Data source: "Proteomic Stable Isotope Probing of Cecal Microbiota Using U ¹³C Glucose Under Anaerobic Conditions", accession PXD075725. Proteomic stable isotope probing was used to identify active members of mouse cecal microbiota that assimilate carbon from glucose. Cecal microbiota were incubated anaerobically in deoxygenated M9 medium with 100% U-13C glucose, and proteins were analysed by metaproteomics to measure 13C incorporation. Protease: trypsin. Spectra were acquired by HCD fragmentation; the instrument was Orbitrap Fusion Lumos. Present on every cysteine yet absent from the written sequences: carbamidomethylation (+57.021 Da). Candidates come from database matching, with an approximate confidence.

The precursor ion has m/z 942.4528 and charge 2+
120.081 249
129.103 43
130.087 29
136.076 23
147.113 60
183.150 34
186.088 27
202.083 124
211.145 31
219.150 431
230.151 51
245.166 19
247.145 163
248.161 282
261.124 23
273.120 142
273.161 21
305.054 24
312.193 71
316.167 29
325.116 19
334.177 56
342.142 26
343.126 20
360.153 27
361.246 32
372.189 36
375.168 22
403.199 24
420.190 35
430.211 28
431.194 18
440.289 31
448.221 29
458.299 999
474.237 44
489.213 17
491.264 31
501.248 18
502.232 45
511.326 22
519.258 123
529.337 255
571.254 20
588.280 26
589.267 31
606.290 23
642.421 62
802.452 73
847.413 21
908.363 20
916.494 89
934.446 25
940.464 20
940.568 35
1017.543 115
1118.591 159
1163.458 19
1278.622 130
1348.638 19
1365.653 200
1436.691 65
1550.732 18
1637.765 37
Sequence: FVSNASCTTNCLAPITK, near certain, 99%
Mods: only the fixed ones; Elemental formula: C79H130N22O27S2; Mass error: -0.4 ppm; Intensity explained: 91%; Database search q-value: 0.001; Termini: one end was not made by the enzyme
Fragment assignments: 120.081 is imm F, 129.103 is y1-H2O, 130.087 is y1-NH3, 147.113 is y1, 183.150 is internal PI-CO, 186.088 is internal NA, 202.083 is internal SN, 211.145 is internal PI, 219.150 is a2, 230.151 is y2-H2O, 247.145 is b2, 248.161 is y2, 273.120 is internal SNA, 312.193 is internal PIT, 316.167 is b3-H2O, 334.177 is b3, 360.153 is internal SNAS, 361.246 is y3, 372.189 is internal VSNA, 430.211 is b4-H2O, 431.194 is b4-NH3, 440.289 is y4-H2O, 448.221 is b4, 458.299 is y4, 489.213 is internal TNCL, 491.264 is a5, 501.248 is b5-H2O, 502.232 is b5-NH3, 511.326 is y5-H2O, 519.258 is b5, 529.337 is y5, 588.280 is b6-H2O, 589.267 is b6-NH3, 606.290 is b6, 642.421 is y6, 802.452 is y7, 916.494 is y8, 1017.543 is y9, 1118.591 is y10, 1278.622 is y11, 1348.638 is y12-NH3, 1365.653 is y12, 1436.691 is y13, 1550.732 is y14, 1637.765 is y15